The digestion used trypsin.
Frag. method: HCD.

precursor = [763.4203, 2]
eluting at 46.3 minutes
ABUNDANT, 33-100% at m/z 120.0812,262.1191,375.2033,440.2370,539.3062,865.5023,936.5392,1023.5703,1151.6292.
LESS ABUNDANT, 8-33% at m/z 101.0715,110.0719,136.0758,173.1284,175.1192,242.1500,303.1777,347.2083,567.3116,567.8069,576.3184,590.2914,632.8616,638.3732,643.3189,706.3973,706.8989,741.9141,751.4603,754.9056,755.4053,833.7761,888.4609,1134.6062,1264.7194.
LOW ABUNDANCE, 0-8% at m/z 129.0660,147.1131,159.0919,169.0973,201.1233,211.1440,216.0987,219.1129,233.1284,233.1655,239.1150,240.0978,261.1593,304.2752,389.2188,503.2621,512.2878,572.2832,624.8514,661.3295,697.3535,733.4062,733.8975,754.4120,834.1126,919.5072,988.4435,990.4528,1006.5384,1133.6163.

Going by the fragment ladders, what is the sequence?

With m/z 763.4203 and charge 2+, the precursor has a neutral mass of 1524.826 Da.

y ladder, read from the C-terminal end, beginning with water plus a proton (19.018):
y1 175.1192: +156.1014 = R
y2 303.1777: +128.0585 = Q
y3 440.2370: +137.0593 = H
y4 539.3062: +99.0692 = V
y5 638.3732: +99.0670 = V
y6 751.4603: +113.0871 = L/I
y7 865.5023: +114.0420 = N
y8 936.5392: +71.0369 = A
y9 1023.5703: +87.0311 = S
y10 1151.6292: +128.0589 = Q
y11 1264.7194: +113.0902 = L/I
Difference between MH+ and the last y ion: 261.11 = possibly F + N

Starting from a proton (1.007), the b series reads from the N-terminus:
b2 262.1191: +261.1118 = possibly F + N
b3 375.2033: +113.0842 = L/I
b4 503.2621: +128.0588 = Q
b5 590.2914: +87.0293 = S
b6 661.3295: +71.0381 = A
b8 888.4609: +227.1314 = possibly A + R, or L/I + N, or Q + V

Result: [261.1118 Da]LQSANLVVHQR, incomplete where a mass is shown. L is written for L/I.

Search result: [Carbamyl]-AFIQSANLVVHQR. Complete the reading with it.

[Carbamyl]-AF accounts for the 261.1118 gap (calc. 261.111).
Whole peptide: calculated 1524.816 Da, measured 1524.826.

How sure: 99%
Annotated peaks: {"175.1192": "y1", "303.1777": "y2", "440.2370": "y3", "539.3062": "y4", "638.3732": "y5", "751.4603": "y6", "865.5023": "y7", "936.5392": "y8", "1023.5703": "y9", "512.2878": "y9++", "1151.6292": "y10", "576.3184": "y10++", "1264.7194": "y11", "632.8616": "y11++", "706.3973": "y12++", "262.1191": "b2", "375.2033": "b3", "503.2621": "b4", "590.2914": "b5", "661.3295": "b6", "888.4609": "b8", "919.5072": "y8-NH3", "1006.5384": "y9-NH3", "1133.6163": "y10-H2O", "1134.6062": "y10-NH3", "567.3116": "y10-H2O++", "567.8069": "y10-NH3++", "572.2832": "b5-H2O", "643.3189": "b6-H2O", "347.2083": "a3", "754.4120": "parent-H2O++", "754.9056": "parent-NH3++", "216.0987": "int QS", "233.1655": "int FI-CO", "242.1500": "int IQ", "261.1593": "int FI", "389.2188": "int FIQ", "101.0715": "Q immonium", "110.0719": "H immonium", "120.0812": "F immonium", "706.8989": "y12++ M+1", "755.4053": "parent-NH3++ M+1"}